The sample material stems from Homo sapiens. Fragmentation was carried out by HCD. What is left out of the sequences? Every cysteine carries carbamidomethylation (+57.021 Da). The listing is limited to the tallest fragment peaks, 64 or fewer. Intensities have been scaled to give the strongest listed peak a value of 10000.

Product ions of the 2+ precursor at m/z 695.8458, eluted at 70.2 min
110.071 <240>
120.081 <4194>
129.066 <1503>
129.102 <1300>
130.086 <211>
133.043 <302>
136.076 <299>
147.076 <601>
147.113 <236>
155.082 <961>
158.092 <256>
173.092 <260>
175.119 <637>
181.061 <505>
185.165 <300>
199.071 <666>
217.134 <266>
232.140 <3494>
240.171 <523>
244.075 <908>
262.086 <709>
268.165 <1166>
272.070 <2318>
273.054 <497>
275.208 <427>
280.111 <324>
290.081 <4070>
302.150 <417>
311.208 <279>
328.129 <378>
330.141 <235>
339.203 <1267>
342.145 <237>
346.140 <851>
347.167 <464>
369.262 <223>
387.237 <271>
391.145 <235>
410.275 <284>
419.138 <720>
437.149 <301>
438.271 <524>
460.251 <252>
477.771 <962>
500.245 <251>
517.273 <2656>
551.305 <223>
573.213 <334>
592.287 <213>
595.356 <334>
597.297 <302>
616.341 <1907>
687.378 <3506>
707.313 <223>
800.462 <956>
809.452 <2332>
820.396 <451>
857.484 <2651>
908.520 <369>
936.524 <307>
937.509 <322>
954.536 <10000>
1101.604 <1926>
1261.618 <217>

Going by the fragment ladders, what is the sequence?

Precursor at m/z 695.8458 and 2+, hence neutral mass 1389.677 Da.

Here is the y series, read from the C-terminus and starting from water plus a proton (19.018):
y1 175.119: +156.101 = R
y2 232.140: +57.021 = G
y3 347.167: +115.027 = D
y4 460.251: +113.084 = L/I
y5 517.273: +57.022 = G
y6 616.341: +99.068 = V
y7 687.378: +71.037 = A
y8 800.462: +113.084 = L/I
y9 857.484: +57.022 = G
y10 954.536: +97.052 = P
y11 1101.604: +147.068 = F
MH+ - last y ion: 289.08 = perhaps C(+57.02) + E (order unknown)

b fragments, read from the N-terminus, starting with one proton (1.007):
b2 290.081: +289.074 = perhaps C(+57.02) + E (order unknown)
b3 437.149: +147.068 = F

Result: (289.074 Da)FPGLAVGLDGR, incomplete where a mass is shown. Read L as L or I.

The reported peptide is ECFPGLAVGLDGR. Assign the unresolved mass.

EC(cam) weighs 289.073, for the gap of 289.074.
The whole peptide comes to 1389.671 Da, against 1389.677 measured.

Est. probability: 99%
Peaks accounted for:
120.08 imm. F
133.04 imm. C(cam)
155.08 int. PG
158.09 y1-NH3
175.12 y1
232.14 y2
262.09 a2
268.17 int. PGL
272.07 b2-H2O
290.08 b2
302.15 int. FPG
330.14 y3-NH3
339.20 int. PGLA
347.17 y3
419.14 b3-H2O
437.15 b3
438.27 int. PGLAV
460.25 y4
477.77 y10²⁺
500.25 y5-NH3
517.27 y5
551.31 y11²⁺
573.21 b5-H2O
616.34 y6
687.38 y7
800.46 y8
857.48 y9
936.52 y10-H2O
937.51 y10-NH3
954.54 y10
1101.60 y11